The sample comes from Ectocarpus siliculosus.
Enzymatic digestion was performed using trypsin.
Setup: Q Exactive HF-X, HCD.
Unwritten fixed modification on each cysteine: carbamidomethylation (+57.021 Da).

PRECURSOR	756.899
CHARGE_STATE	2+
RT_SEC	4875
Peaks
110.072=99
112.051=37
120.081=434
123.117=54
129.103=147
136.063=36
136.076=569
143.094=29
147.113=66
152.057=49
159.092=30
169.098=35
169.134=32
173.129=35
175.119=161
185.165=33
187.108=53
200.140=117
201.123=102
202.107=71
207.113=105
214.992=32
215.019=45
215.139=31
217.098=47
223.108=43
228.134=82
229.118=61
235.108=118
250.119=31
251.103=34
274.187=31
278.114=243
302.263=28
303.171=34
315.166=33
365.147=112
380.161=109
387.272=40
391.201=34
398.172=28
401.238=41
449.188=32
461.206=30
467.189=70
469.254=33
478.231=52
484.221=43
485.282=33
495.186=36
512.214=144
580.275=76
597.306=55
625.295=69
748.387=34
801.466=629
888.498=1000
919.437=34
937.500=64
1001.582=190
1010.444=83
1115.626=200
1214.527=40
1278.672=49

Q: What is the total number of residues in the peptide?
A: Length: 13 residues.

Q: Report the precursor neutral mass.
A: 1511.783 Da, which is the difference m/z − 1.00728 multiplied by 2.

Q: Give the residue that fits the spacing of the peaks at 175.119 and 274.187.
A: Spacing 99.068 -> valine (V), residue mass 99.068.

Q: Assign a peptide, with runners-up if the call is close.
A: FSYNISPMSVLVR - 99%

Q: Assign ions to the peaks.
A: y(1) (175.119) | y(2) (274.187) | y(3) (387.272) | y(7) (801.466) | y(7) 2+ (401.238) | y(8) (888.498) | y(9) (1001.582) | y(10) (1115.626) | b(2) (235.108) | b(3) (398.172) | b(4) (512.214) | b(5) (625.295) | b(2)-H2O (217.098) | b(3)-H2O (380.161) | b(4)-NH3 (495.186) | a(2) (207.113) | a(4) (484.221) | a(5) (597.306) | precursor-NH3 2+ (748.387) | internal SV-H2O (169.098) | internal IS-CO (173.129) | internal SV (187.108) | internal NI-CO (200.140) | internal IS (201.123) | internal SY-CO (223.108) | internal NI (228.134) | internal YN-CO (250.119) | internal SY (251.103) | internal YN (278.114) | internal NIS (315.166) | internal SYN (365.147) | internal YNI (391.201) | internal SYNI (478.231) | F immonium (120.081) | Y immonium (136.076)

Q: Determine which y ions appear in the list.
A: y1, y2, y3, y7, y8, y9 and y10.

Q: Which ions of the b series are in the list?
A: b2, b3, b4 and b5.